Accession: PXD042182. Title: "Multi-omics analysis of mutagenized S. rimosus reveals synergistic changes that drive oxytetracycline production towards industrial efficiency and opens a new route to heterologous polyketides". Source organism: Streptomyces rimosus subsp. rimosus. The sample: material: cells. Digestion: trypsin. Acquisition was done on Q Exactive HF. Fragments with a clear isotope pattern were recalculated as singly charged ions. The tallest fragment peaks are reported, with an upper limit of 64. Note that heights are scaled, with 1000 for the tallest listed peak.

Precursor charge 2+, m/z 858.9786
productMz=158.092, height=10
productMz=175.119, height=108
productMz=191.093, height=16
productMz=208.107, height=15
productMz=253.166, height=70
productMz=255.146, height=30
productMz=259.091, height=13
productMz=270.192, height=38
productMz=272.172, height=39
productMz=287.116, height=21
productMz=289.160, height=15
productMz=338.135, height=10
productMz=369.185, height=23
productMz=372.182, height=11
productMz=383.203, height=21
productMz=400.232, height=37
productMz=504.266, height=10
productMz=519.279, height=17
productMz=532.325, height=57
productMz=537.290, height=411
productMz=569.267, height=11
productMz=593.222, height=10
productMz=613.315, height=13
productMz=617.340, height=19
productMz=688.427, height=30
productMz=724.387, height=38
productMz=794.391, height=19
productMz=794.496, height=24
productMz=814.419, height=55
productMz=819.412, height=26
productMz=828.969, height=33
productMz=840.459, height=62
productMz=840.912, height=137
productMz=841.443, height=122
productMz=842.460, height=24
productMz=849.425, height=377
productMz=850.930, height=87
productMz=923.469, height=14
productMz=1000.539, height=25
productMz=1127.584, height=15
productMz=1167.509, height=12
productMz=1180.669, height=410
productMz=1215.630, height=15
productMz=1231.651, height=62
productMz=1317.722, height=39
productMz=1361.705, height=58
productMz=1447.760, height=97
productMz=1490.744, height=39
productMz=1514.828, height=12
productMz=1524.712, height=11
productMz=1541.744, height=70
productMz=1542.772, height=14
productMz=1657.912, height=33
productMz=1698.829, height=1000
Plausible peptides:
#1 IRPGGTLVISADHPGAR (probable)
Calculated mass: 1715.9431 Da; Error: -0.3 ppm; Backbone bonds with an ion: 5 of 16; Measured neutral mass: 1715.943 Da; Residues the ladder does not order: I1-R2, P3-V8, I9-D12, P14-A16
Peak labels: {"y1-NH3": 158.092, "y1": 175.119, "b2-NH3": 253.166, "b2": 270.192, "y4-NH3": 383.203, "y4": 400.232, "y5": 537.290, "y15++": 724.387, "b8": 794.496, "y9": 923.469, "b12": 1180.669, "b13": 1317.722, "y15": 1447.760}